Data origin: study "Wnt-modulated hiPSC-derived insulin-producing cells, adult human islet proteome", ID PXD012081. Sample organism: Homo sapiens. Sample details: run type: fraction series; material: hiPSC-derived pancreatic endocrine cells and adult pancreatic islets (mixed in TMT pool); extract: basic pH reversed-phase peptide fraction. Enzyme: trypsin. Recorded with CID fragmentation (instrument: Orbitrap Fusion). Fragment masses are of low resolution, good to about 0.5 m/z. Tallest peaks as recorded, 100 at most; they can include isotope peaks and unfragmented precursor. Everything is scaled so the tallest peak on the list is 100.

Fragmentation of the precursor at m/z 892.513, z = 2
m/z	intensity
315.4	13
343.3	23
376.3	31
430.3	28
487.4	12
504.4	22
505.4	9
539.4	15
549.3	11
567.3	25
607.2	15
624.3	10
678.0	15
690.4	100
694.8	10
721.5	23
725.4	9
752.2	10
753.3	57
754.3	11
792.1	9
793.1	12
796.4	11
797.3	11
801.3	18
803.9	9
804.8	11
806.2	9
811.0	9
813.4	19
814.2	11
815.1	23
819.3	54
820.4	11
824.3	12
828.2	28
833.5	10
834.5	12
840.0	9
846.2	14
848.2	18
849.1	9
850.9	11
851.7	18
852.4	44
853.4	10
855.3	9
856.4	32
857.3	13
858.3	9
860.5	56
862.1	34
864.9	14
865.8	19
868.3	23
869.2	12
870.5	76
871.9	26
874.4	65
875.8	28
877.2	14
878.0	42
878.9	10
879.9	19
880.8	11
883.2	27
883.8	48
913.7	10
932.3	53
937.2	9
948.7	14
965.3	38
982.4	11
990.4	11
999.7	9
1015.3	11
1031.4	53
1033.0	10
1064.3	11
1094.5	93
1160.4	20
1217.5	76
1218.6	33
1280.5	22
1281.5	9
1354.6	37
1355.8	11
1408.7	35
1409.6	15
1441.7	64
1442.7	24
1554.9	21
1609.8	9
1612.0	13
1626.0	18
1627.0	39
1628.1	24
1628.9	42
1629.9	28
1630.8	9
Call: (+229.16)-ISHGEVLEWQK(+229.16) [very strong, 99%]
PTMs: a TMT 6/10/11-plex tag on the N-terminus and a TMT 6/10/11-plex tag on K11
Calculated mass: 1783.0034 Da
Intensity explained: 49%
Backbone bonds with an ion: 10 of 10
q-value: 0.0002
Protein: Serrate RNA effector molecule homolog (SRRT, Q9BXP5)
Measured neutral mass: 1783.011 Da
Order taken from the database: none
Peak identities: y1 376.3, y2 504.4, y3 690.4, y4 819.3, y5 932.3, y6 1031.4, y7 1160.4, y8 1217.5, y9 1354.6, y9 2+ 678.0, y10 1441.7, y10 2+ 721.5, b1 343.3, b2 430.3, b3 567.3, b4 624.3, b5 753.3, b6 852.4, b7 965.3, b8 1094.5, b9 1280.5, b10 1408.7, y4-H2O 801.3, b3-H2O 549.3, a3 539.4, prec-H2O 2+ 883.8, y2 iso1 505.4, b5 iso1 754.3, y4 iso1 820.4, b6 iso1 853.4, y8 iso1 1218.6, b9 iso1 1281.5, y9 iso1 1355.8, b10 iso1 1409.6, y10 iso1 1442.7